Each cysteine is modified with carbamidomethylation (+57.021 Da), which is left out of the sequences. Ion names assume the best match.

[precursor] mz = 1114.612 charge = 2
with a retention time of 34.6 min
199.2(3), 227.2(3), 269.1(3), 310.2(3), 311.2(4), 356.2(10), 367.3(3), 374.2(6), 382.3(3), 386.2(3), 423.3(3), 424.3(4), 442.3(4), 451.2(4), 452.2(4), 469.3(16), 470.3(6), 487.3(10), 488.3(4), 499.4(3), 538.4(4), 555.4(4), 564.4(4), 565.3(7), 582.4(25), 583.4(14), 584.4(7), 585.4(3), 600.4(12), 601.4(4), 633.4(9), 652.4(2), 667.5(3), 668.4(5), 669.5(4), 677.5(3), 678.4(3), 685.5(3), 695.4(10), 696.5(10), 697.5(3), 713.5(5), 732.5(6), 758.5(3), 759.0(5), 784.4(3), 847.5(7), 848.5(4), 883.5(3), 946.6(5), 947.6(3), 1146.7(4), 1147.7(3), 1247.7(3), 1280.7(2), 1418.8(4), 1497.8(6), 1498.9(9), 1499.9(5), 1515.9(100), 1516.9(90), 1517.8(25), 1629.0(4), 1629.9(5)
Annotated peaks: a2 (199.2), b2 (227.2), b4-H2O (367.3), b5 (499.4), b6-H2O (582.4), b6 (600.4), b6 M+1 (601.4), y6 (633.4), a7 (685.5), b7-H2O (695.4), b7-NH3 (696.5), b7-NH3 M+1 (697.5), b7 (713.5), y7 (732.5), y15++ (758.5), y8 (847.5), y8 M+1 (848.5), y9 (946.6), y9 M+1 (947.6), y11 (1146.7), y11 M+1 (1147.7), y12 (1247.7), y14 (1418.8), y15-H2O (1497.8), y15-NH3 (1498.9), y15-NH3 M+1 (1499.9), y15 (1515.9), y15 M+1 (1516.9), y16 (1629.0)
Match: IISANTIPGNTSIVDVSNTIAK (0.99)
Modified residues: none
Molecular formula: C96H166N26O34
Bond coverage: 11 of 21
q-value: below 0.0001
Protein: Ribose-phosphate pyrophosphokinase (Nmar_1774, A9A3X0)
Protein positions: 268-289
Protein's organism: Nitrosopumilus maritimus
Precursor neutral mass: 2227.209 Da
Residues the ladder does not order: S3-N5, G9-N10, S12-I13, S17-K22

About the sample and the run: The material is from Nitrosopumilus maritimus SCM1. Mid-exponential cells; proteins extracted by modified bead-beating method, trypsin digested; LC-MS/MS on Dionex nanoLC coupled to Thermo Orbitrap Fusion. Experimental condition: strain: SCM1; material: whole cells; medium: trace metal clean medium with 1 mM ammonia. Proteolysis: trypsin. Instrument | Orbitrap Fusion. Fragment tolerance: 0.5 m/z.